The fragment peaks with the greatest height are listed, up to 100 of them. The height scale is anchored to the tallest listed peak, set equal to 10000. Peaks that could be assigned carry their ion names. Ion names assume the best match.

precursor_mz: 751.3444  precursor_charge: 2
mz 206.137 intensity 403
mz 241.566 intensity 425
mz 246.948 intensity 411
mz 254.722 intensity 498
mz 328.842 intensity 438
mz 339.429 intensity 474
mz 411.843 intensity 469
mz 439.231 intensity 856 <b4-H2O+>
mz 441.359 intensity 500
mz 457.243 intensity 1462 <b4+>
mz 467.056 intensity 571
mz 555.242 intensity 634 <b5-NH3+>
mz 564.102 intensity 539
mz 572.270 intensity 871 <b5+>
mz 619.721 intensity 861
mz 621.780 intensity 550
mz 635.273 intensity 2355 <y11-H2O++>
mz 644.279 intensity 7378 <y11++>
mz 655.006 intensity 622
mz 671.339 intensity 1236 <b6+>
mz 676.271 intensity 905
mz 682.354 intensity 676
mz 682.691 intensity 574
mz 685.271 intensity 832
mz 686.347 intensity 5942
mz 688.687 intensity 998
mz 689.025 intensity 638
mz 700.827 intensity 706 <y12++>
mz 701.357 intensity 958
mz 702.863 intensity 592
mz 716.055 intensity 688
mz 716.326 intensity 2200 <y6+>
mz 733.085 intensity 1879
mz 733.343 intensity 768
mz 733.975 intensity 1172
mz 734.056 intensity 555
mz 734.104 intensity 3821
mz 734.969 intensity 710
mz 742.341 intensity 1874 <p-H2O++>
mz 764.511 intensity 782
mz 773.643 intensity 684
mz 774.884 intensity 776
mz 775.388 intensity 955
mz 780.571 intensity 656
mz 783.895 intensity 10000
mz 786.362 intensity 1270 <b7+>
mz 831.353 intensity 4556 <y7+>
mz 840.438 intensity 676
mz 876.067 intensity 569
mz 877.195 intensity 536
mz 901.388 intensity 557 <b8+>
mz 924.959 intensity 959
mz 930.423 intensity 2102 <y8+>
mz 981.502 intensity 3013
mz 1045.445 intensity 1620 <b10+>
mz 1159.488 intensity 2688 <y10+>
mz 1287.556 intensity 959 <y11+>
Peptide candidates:
1. TLQNDVDN(deam)GSFYK: 0.90
Modified residues: deamidation on N8 | Calculated mass: 1500.6733 Da | Matched intensity: 41% | Residues the ladder does not order: G9-S10, F11-K13

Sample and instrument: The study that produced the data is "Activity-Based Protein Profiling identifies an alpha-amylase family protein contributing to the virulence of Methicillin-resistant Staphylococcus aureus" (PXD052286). Sample origin: Staphylococcus aureus. Recorded for this sample: strain: USA300 JE2; material: cells; medium: tryptic soy agar with 100 mM MgCl2; time: 24 h growth; extract: streptavidin enrichment of probe-labelled proteins. Enzyme: trypsin. Instrument used: LTQ Orbitrap. Fragmentation used: CID.